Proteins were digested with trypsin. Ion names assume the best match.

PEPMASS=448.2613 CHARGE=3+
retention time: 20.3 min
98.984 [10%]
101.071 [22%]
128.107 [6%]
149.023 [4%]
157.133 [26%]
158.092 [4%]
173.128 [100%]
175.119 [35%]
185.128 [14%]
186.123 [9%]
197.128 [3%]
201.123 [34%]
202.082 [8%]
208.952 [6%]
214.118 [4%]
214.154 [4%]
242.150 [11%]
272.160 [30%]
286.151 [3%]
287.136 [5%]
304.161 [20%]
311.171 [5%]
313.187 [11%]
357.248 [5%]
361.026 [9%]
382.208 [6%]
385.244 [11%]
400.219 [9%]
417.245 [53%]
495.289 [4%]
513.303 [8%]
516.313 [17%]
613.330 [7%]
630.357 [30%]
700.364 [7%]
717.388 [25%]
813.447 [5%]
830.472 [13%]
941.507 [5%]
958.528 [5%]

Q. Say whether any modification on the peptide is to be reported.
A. No.

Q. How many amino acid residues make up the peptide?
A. It has 12 residues.

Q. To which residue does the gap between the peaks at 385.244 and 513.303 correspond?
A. The difference is 128.059, which corresponds to glutamine (Q), residue mass 128.059.

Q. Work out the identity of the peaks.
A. 175.119: y1; 304.161: y2; 417.245: y3; 516.313: y4; 630.357: y5; 717.388: y6; 830.472: y7; 958.528: y8; 201.123: b2; 272.160: b3; 385.244: b4; 513.303: b5; 158.092: y1-NH3; 286.151: y2-H2O; 287.136: y2-NH3; 400.219: y3-NH3; 613.330: y5-NH3; 700.364: y6-NH3; 813.447: y7-NH3; 941.507: y8-NH3; 495.289: b5-H2O; 173.128: a2; 357.248: a4; 157.133: internal LA-CO; 185.128: internal LA; 186.123: internal NV-CO; 202.082: internal SN; 214.118: internal NV; 214.154: internal LQ-CO; 242.150: internal LQ; 313.187: internal ALQ; 101.071: imm(Q)

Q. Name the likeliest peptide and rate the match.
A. SLALQLSNVLER
Confidence: confident

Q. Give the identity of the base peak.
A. The m/z 173.128 peak is a2, meaning the first 2 residues (SL), charge 1+, minus CO.

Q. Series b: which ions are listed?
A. b2, b3, b4 and b5.

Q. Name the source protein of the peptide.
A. Neuraminyllactose-binding hemagglutinin (F7218_05985, A0A7K1P149, Helicobacter pylori), residues 84 to 95.